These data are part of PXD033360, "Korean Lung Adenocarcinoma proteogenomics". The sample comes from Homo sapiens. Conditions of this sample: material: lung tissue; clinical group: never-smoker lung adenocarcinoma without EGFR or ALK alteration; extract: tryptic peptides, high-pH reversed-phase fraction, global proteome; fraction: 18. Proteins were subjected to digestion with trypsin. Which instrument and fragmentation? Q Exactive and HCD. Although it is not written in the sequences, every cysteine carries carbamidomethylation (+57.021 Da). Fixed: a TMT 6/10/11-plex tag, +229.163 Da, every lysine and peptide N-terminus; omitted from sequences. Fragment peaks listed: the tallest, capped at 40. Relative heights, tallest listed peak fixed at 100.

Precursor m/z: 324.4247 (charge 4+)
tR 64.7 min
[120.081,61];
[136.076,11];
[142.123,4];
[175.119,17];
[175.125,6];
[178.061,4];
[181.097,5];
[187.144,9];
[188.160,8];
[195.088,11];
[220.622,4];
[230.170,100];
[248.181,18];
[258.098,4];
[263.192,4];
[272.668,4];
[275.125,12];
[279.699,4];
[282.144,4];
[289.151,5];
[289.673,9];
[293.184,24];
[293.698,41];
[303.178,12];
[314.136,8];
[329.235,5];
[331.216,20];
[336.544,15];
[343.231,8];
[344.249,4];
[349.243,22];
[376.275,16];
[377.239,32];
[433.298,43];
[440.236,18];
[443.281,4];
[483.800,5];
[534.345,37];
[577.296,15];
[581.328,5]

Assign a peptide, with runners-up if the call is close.
FFGHHHQR
How sure: confident, 99%
Not ruled out: none

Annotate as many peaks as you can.
120.081 F immonium; 175.119 y1; 220.622 y3++; 230.170 whole tag; 289.151 y4++; 303.178 y2; 349.243 a1; 377.239 b1; 440.236 y3; 577.296 y4; 581.328 b3

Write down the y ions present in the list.
y1, y2, y3 and y4.

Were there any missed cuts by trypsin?
None were missed.

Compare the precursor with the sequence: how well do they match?
Calculated m/z 324.4243 implies an error of +1.1 ppm.

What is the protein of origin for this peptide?
Zinc finger MYND domain-containing protein 11 (ZMYND11, Q15326), residues 310 to 317.